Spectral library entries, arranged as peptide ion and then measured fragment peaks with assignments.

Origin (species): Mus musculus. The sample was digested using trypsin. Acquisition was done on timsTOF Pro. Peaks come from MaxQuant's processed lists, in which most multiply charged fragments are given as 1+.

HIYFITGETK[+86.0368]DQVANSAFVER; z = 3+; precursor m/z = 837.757
304.157 | 75 y2 / 403.231 | 73 y3 / 531.765 | 77 b9(2+) / 550.298 | 212 y4 / 561.290 | 43 b4 / 618.297 | 31 y11(2+) /
621.334 | 28 y5 / 639.332 | 39 / 674.369 | 70 b5 / 675.365 | 100 / 708.367 | 239 y6 / 717.359 | 30 /
751.372 | 32 b12-H2O(2+) / 761.889 | 39 / 775.410 | 42 b6 / 775.896 | 40 y13(2+) / 776.417 | 69 / 777.407 | 49 /
801.906 | 55 / 822.411 | 411 y7 / 833.082 | 56 / 833.452 | 24 / 876.426 | 75 y8-NH3 / 893.445 | 831 y8 /
903.958 | 27 / 919.964 | 25 / 945.517 | 22 / 961.479 | 64 b8 / 962.495 | 25 / 972.968 | 99 b17-NH3(2+) /
992.509 | 81 y9 / 1032.528 | 27 / 1044.510 | 24 b9-H2O / 1050.061 | 23 / 1055.016 | 82 b18(2+) / 1061.520 | 75 /
1103.559 | 45 y10-NH3 / 1104.555 | 156 b19(2+) / 1106.044 | 75 / 1120.571 | 50 y10 / 1236.607 | 56 / 1258.646 | 115 b10-H2O /
1278.650 | 25 / 1391.672 | 43 b11 / 1408.709 | 44 / 1491.751 | 59 a12 / 1519.737 | 240 b12 / 1573.800 | 38 /
1590.803 | 107 / 1600.804 | 74 b13-H2O / 1618.812 | 1000 b13 / 1689.849 | 251 b14 / 1776.912 | 34 / 1803.906 | 168 b15 /
1890.921 | 204 b16 / 1961.971 | 135 b17 / 2111.038 | 52 / 2261.103 | 25 y19 / 2337.160 | 33 b20 / 2476.205 | 69 /
2493.232 | 371 / 2511.261 | 625 parent / 2516.225 | 42 / 2980.553 | 48
Assignment confidence: fairly confident, 90%

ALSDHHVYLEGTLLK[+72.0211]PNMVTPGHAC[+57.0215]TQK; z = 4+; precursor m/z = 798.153
442.212 | 15 PNMV internal / 463.221 | 36 YLEG internal / 481.561 | 22 / 586.296 | 23 / 607.283 | 19 y5 / 623.653 | 17 /
661.305 | 26 b6 / 696.364 | 17 / 712.329 | 27 y13-NH3(2+) / 720.362 | 19 / 760.375 | 66 b7 / 776.145 | 17 /
783.913 | 19 / 799.761 | 18 / 862.477 | 22 / 877.440 | 95 y15(2+) / 898.423 | 161 y8 / 923.437 | 66 b8 /
925.464 | 20 y16-NH3(2+) / 935.984 | 15 / 984.505 | 39 y17(2+) / 999.471 | 127 y9 / 1002.492 | 17 y26(3+) / 1005.504 | 19 /
1014.515 | 33 / 1036.521 | 105 b9 / 1046.523 | 16 b18(2+) / 1077.547 | 22 y19(2+) / 1098.535 | 27 y10 / 1137.576 | 15 b20-H2O(2+) /
1165.566 | 194 b10 / 1222.589 | 97 b11 / 1277.614 | 35 / 1296.651 | 20 / 1305.623 | 176 b12-H2O / 1323.636 | 265 b12 /
1343.609 | 52 y12 / 1394.703 | 28 / 1408.740 | 35 / 1418.710 | 179 b13-H2O / 1440.674 | 1000 y13 / 1521.760 | 33 /
1549.806 | 237 b14 / 1587.109 | 18 / 1640.791 | 394 y14 / 1731.909 | 26 b15-H2O / 1749.922 | 450 b15 / 1753.901 | 28 /
1754.878 | 206 / 1866.955 | 85 y16 / 1866.968 | 15 / 1968.998 | 41 / 2025.028 | 119 y18 / 2095.082 | 17 /
2155.068 | 55 / 2292.171 | 29 b20 / 2871.423 | 126 / 2873.446 | 55 / 3007.471 | 32 / 3153.557 | 39 /
3172.584 | 318 / 3189.589 | 957 parent / 3193.612 | 92 / 3197.574 | 15
Assignment confidence: fairly confident, 90%